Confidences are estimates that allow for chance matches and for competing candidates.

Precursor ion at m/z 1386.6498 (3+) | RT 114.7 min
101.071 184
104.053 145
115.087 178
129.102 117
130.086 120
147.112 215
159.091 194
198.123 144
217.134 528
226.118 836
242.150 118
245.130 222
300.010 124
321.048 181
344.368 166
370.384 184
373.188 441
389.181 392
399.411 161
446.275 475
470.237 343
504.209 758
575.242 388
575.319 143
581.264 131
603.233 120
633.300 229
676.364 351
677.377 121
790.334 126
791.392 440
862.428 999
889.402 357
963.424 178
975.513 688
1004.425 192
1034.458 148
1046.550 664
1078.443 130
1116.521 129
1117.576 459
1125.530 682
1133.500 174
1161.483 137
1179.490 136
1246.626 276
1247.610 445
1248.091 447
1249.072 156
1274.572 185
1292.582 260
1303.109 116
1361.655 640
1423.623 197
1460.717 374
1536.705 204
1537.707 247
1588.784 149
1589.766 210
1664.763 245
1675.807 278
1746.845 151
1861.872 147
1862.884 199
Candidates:
#1 VLC[Glutathione]GITADTIMLQPFPQYDASQVDEAALADTEWLK [65%]
Neutral mass: 4156.928 Da
Peak identities: 147.11: y1, 446.28: y3, 575.32: y4, 676.36: y5, 791.39: y6, 862.43: y7, 975.51: y8, 1046.55: y9, 1117.58: y10, 1246.63: y11, 1361.66: y12, 1460.72: y13, 1588.78: y14, 1675.81: y15, 1746.85: y16, 1861.87: y17, 1125.53: y20++, 963.42: b7, 1078.44: b8, 1179.49: b9, 1292.58: b10, 1423.62: b11, 1536.71: b12, 1664.76: b13, 129.10: y1-H2O, 130.09: y1-NH3, 1116.52: y20-H2O++, 1303.11: y23-NH3++, 1161.48: b9-H2O, 1274.57: b10-H2O, 198.12: int(QP-CO), 217.13: int(IM-CO), 226.12: int(QP), 242.15: int(LQ), 245.13: int(IM), 373.19: int(MLQ), 389.18: int(PQY), 470.24: int(QPFP), 504.21: int(PQYD), 575.24: int(PQYDA), 633.30: int(PFPQY), 101.07: immonium Q, 104.05: immonium M, 159.09: immonium W, 1537.71: b12 M+1, 1862.88: y17 M+1

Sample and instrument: A multicistronic plasmid carrying several genes relevant to a synthetic cell, forming a partial minimal genome, was expressed in the recombinant PURE cell-free system. Digestion enzyme: trypsin. These spectra were measured on Q Exactive.